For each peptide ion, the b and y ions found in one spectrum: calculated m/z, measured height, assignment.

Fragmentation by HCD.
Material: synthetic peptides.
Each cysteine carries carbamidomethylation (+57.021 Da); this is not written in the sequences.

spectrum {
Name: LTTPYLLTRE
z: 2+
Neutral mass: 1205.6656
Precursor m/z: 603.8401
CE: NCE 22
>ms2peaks
148.060;0.017 (y1)|215.139;0.300 (b2)|
304.162;0.037 (y2)|316.187;0.062 (b3)|
316.192;0.062 (y5(2+))|397.724;0.017 (y6(2+))|
405.209;0.091 (y3)|413.239;0.003 (b4)|
446.250;0.800 (y7(2+))|496.774;1.000 (y8(2+))|
518.293;0.118 (y4)|530.313;0.067 (b9(2+))|
547.298;0.021 (y9(2+))|576.303;0.013 (b5)|
631.377;0.063 (y5)|689.387;0.018 (b6)|
794.441;0.037 (y6)|802.471;0.008 (b7)|
891.493;0.542 (y7)|903.519;0.003 (b8)|
992.541;0.192 (y8)|1059.620;0.004 (b9)|
1093.589;0.032 (y9)
}

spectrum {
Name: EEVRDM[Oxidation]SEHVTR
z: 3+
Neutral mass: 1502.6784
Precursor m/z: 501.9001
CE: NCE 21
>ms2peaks
175.119;0.043 (y1)|256.651;0.350 (y4(2+))|
259.092;0.181 (b2)|276.167;0.194 (y2)|
321.172;0.093 (y5(2+))|364.688;0.035 (y6(2+))|
375.235;0.425 (y3)|438.206;1.000 (y7(2+))|
496.703;0.209 (b8(2+))|512.294;0.608 (y4)|
565.233;0.475 (b9(2+))|573.770;0.191 (y9(2+))|
614.767;0.173 (b10(2+))|623.304;0.700 (y10(2+))|
629.289;0.446 (b5)|641.337;0.048 (y5)|
687.825;0.132 (y11(2+))|992.399;0.121 (b8)
}

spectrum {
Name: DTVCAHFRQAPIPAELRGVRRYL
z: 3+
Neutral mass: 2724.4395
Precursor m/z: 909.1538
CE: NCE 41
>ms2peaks
132.102;0.114 (y1)|217.082;1.000 (b2)|
316.150;0.224 (b3)|451.266;0.744 (y3)|
460.283;0.377 (y7(2+))|476.181;0.177 (b4)|
494.227;0.365 (b8(2+))|516.825;0.736 (y8(2+))|
547.218;0.112 (b5)|558.256;0.500 (b9(2+))|
593.775;0.691 (b10(2+))|642.301;0.174 (b11(2+))|
665.391;0.134 (y11(2+))|684.277;0.460 (b6)|
698.843;0.281 (b12(2+))|763.457;0.192 (y6)|
987.447;0.165 (b8)
}

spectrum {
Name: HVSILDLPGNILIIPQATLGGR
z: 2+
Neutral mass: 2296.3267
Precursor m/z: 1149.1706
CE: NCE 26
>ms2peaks
175.119;0.036 (y1)|237.135;0.320 (b2)|
324.167;0.050 (b3)|402.246;0.043 (y4)|
437.251;0.091 (b4)|503.294;0.043 (y5)|
550.335;0.202 (b5)|665.362;0.461 (b6)|
778.446;0.733 (b7)|799.442;0.835 (y8)|
912.526;0.289 (y9)|1025.610;0.087 (y10)|
1138.694;0.125 (y11)|1272.731;0.047 (b12)|
1385.815;0.175 (b13)|1498.899;0.319 (b14)|
1519.896;1.000 (y15)|1632.979;0.173 (y16)|
1748.006;0.138 (y17)|1861.091;0.047 (y18)
}

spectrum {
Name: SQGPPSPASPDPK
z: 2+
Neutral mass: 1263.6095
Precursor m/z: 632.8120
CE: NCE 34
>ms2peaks
147.113;0.142 (y1)|216.098;0.168 (b2)|
244.166;1.000 (y2)|273.119;0.063 (b3)|
448.230;0.029 (y9(2+))|456.245;0.164 (y4)|
496.756;0.115 (y10(2+))|525.267;0.040 (y11(2+))|
543.277;0.092 (y5)|614.314;0.039 (y6)|
711.367;0.402 (y7)|798.399;0.104 (y8)|
895.452;0.346 (y9)|992.505;0.082 (y10)|
1021.458;0.039 (b11)|1049.526;0.199 (y11)
}

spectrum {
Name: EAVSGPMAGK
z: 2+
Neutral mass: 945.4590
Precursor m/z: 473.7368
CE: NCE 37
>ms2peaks
147.113;0.324 (y1)|201.087;0.601 (b2)|
204.134;0.362 (y2)|252.136;0.155 (y5(2+))|
275.171;0.667 (y3)|406.212;0.117 (y4)|
503.265;0.429 (y5)|560.286;0.583 (y6)|
647.318;1.000 (y7)|746.387;0.157 (y8)|
817.424;0.019 (y9)
}

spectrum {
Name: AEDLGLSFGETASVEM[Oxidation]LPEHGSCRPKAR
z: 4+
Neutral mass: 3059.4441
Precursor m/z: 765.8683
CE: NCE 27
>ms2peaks
175.119;0.062 (y1)|201.087;0.327 (b2)|
316.114;1.000 (b3)|429.198;0.130 (b4)|
432.219;0.039 (y11(3+))|466.248;0.080 (y8(2+))|
486.219;0.219 (b5)|518.926;0.035 (y13(3+))|
534.778;0.099 (y9(2+))|561.940;0.029 (y14(3+))|
594.963;0.030 (y15(3+))|599.299;0.261 (y10(2+))|
599.304;0.261 (b6)|623.973;0.095 (y16(3+))|
647.652;0.039 (y17(3+))|647.825;0.365 (y11(2+))|
681.335;0.115 (y18(3+))|686.336;0.107 (b7)|
704.367;0.195 (y12(2+))|724.349;0.064 (y19(3+))|
743.356;0.342 (y20(3+))|777.885;0.172 (y13(2+))|
792.379;0.287 (y21(3+))|821.390;0.534 (y22(3+))|
833.404;0.071 (b8)|842.406;0.312 (y14(2+))|
859.085;0.110 (y23(3+))|878.092;0.242 (y24(3+))|
891.941;0.168 (y15(2+))|915.786;0.089 (y25(3+))|
935.457;0.389 (y16(2+))|970.975;0.247 (y17(2+))|
1021.499;0.326 (y18(2+))|1065.488;0.135 (b20(2+))|
1086.020;0.077 (y19(2+))|1114.531;0.229 (y20(2+))|
1188.065;0.072 (y21(2+))|1231.581;0.091 (y22(2+))
}

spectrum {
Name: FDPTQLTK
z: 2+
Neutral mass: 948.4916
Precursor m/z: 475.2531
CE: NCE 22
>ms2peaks
147.113;0.013 (y1)|248.160;0.012 (y2)|
263.103;0.431 (b2)|344.205;1.000 (y6(2+))|
360.155;0.002 (b3)|361.245;0.009 (y3)|
401.719;0.029 (y7(2+))|461.203;0.001 (b4)|
489.303;0.012 (y4)|589.262;0.003 (b5)|
590.351;0.026 (y5)|687.404;0.721 (y6)|
702.346;0.006 (b6)|802.430;0.059 (y7)
}

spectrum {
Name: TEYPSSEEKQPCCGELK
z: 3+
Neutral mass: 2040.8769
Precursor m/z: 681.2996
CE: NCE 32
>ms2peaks
147.113;0.047 (y1)|231.098;0.705 (b2)|
260.197;0.097 (y2)|394.161;0.064 (b3)|
432.191;0.061 (y7(2+))|446.261;0.029 (y4)|
606.292;0.046 (y5)|624.789;0.029 (y10(2+))|
689.310;0.057 (y11(2+))|732.827;0.120 (y12(2+))|
766.322;0.043 (y6)|776.343;0.267 (y13(2+))|
824.869;1.000 (y14(2+))|863.375;0.604 (y7)|
906.401;0.384 (y15(2+))|991.434;0.092 (y8)|
1119.529;0.070 (y9)|1248.571;0.037 (y10)|
1377.614;0.010 (y11)|1464.646;0.010 (y12)|
1551.678;0.028 (y13)
}

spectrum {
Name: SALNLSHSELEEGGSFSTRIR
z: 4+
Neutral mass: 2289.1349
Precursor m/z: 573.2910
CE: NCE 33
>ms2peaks
159.076;0.537 (b2)|175.119;0.230 (y1)|
272.160;0.098 (b3)|288.203;0.051 (y2)|
386.203;0.059 (b4)|390.230;0.040 (y6(2+))|
433.746;0.052 (y7(2+))|462.257;0.080 (y8(2+))|
490.767;0.677 (y9(2+))|499.287;0.038 (b5)|
555.289;0.558 (y10(2+))|568.948;0.442 (y15(3+))|
597.959;0.316 (y16(3+))|619.810;0.345 (y11(2+))|
635.654;0.247 (y17(3+))|668.320;0.188 (b19(3+))|
673.668;0.467 (y18(3+))|676.352;0.291 (y12(2+))|
706.015;0.113 (b20(3+))|711.363;0.396 (y19(3+))|
723.378;0.057 (b7)|740.873;0.276 (y13(2+))|
784.389;1.000 (y14(2+))|810.410;0.063 (b8)|
852.919;0.483 (y15(2+))|896.435;0.582 (y16(2+))|
939.453;0.073 (b9)|952.977;0.148 (y17(2+))|
1009.998;0.055 (y18(2+))
}

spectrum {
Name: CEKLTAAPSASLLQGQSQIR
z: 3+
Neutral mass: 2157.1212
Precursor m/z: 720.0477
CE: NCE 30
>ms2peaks
175.119;0.406 (y1)|288.203;0.112 (y2)|
290.081;0.074 (b2)|436.221;0.077 (b8(2+))|
465.262;0.089 (y8(2+))|479.737;0.122 (b9(2+))|
503.294;0.219 (y4)|515.255;0.169 (b10(2+))|
558.771;0.202 (b11(2+))|631.352;0.177 (y5)|
688.374;0.939 (y6)|703.344;0.116 (b6)|
774.381;0.504 (b7)|816.432;1.000 (y7)|
828.425;0.113 (b16(2+))|929.516;0.520 (y8)|
1029.503;0.106 (b10)|1116.535;0.152 (b11)|
1129.632;0.142 (y10)
}

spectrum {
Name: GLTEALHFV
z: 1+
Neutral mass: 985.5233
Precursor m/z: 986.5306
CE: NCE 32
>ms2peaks
171.113;0.013 (b2)|265.155;0.116 (y2)|
272.160;0.055 (b3)|401.203;0.063 (b4)|
402.214;1.000 (y3)|472.240;0.383 (b5)|
515.298;0.134 (y4)|585.324;0.198 (b6)|
586.335;0.080 (y5)|715.377;0.039 (y6)|
722.383;0.700 (b7)|816.425;0.054 (y7)|
869.452;0.420 (b8)
}

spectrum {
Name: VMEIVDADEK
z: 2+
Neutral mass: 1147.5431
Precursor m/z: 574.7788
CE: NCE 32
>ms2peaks
147.113;0.065 (y1)|231.116;0.512 (b2)|
276.155;0.254 (y2)|338.661;0.031 (y6(2+))|
360.159;0.372 (b3)|391.182;0.144 (y3)|
395.203;0.008 (y7(2+))|462.219;0.278 (y4)|
473.243;0.063 (b4)|525.245;0.030 (y9(2+))|
572.311;0.006 (b5)|577.246;0.416 (y5)|
676.315;0.603 (y6)|789.399;0.497 (y7)|
918.441;1.000 (y8)|1049.482;0.234 (y9)
}

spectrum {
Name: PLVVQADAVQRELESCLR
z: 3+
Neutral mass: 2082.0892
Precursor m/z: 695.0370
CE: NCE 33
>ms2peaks
175.119;0.118 (y1)|211.144;0.971 (b2)|
288.203;0.021 (y2)|310.213;0.426 (b3)|
409.281;0.059 (b4)|448.234;0.014 (y3)|
531.772;0.009 (y8(2+))|535.266;0.146 (y4)|
537.340;0.013 (b5)|589.338;0.006 (b11(2+))|
595.801;0.027 (y9(2+))|645.335;0.029 (y10(2+))|
664.308;0.030 (y5)|680.854;0.579 (y11(2+))|
723.404;0.009 (b7)|738.367;0.138 (y12(2+))|
773.886;0.341 (y13(2+))|777.392;0.053 (y6)|
837.915;0.638 (y14(2+))|887.449;1.000 (y15(2+))|
898.454;0.007 (b16(2+))|906.435;0.045 (y7)|
936.983;0.976 (y16(2+))|993.525;0.291 (y17(2+))
}